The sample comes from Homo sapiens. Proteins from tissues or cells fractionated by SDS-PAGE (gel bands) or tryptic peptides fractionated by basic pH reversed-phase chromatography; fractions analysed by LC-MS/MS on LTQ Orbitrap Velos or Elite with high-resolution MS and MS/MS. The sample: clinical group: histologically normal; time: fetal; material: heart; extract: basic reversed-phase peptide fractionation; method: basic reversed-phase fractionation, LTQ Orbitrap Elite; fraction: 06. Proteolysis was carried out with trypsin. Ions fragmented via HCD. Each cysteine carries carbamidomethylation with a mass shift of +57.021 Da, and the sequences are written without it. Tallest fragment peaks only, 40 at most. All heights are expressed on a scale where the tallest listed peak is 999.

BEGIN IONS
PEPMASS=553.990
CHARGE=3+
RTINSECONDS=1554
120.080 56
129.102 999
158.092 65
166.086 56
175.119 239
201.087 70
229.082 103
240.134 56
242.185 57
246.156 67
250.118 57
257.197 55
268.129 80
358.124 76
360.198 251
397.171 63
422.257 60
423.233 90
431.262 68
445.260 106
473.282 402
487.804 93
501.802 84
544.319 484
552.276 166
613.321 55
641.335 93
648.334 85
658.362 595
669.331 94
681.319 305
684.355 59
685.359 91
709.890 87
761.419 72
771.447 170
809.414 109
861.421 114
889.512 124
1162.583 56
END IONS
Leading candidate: LKKKDFELNALNAR
Certainty: confident
Mods: none | Elemental formula: C74H126N22O21 | Theoretical neutral mass: 1658.9468 Da | Bonds covered: 9 of 13 | Protein: Myosin-7 (MYH7, P12883) | Position in protein: 1080-1093 | Neutral mass: 1658.948 Da
Fragment annotation: 175.119 is y1 +R, 246.156 is y2 +A, 360.198 is y3 +N, 473.282 is y4 +L, 544.319 is y5 +A, 658.362 is y6 +N, 771.447 is y7 +L, 1162.583 is y10 +DFE, 709.890 is y12++ +KK, 242.185 is b2 +LK, 889.512 is b7, 445.260 is b7++, 501.802 is b8++ +L, 158.092 is y1-NH3, 641.335 is y6-NH3, 257.197 is internal KK, 120.080 is F immonium